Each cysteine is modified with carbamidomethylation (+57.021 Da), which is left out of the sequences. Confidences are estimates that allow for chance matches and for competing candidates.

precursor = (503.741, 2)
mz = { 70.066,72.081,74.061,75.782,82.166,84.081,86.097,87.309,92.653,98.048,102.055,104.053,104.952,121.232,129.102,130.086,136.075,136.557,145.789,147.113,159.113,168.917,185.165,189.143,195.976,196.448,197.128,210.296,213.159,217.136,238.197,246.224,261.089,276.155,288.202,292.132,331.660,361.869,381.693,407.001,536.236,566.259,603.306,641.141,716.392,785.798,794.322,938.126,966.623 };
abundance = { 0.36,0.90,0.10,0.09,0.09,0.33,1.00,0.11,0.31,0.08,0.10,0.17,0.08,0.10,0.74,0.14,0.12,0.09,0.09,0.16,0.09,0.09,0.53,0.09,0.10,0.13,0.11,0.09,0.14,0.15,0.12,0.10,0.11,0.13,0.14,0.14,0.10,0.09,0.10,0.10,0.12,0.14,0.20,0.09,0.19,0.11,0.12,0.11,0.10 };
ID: VLEEMEEK
Estimated confidence: high, 95%
Alternative assignments: -
Modified residues: none | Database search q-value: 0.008 | Protein: G3BP stress granule assembly factor 2b (G3BP2, A0A671WR87) | Protein's organism: Sparus aurata | Observed mass: 1005.467 Da | Residues the ladder does not order: V1-L2, M5-E6
Fragment ions: {"y1": 147.113, "y2": 276.155, "y4": 536.236, "y6": 794.322, "b2": 213.159, "y1-H2O": 129.102, "y1-NH3": 130.086, "a2": 185.165, "imm V": 72.081, "imm K-NH3": 84.081, "imm L/I": 86.097, "imm E": 102.055, "imm M": 104.053}

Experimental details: Material from Sparus aurata was analysed. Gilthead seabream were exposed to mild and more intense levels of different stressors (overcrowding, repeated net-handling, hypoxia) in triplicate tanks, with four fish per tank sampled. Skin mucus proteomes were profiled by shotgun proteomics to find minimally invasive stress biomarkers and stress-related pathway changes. Recorded for this sample: material: skin mucus; treatment: hypoxia. For digestion, trypsin was used. Acquired on Q Exactive.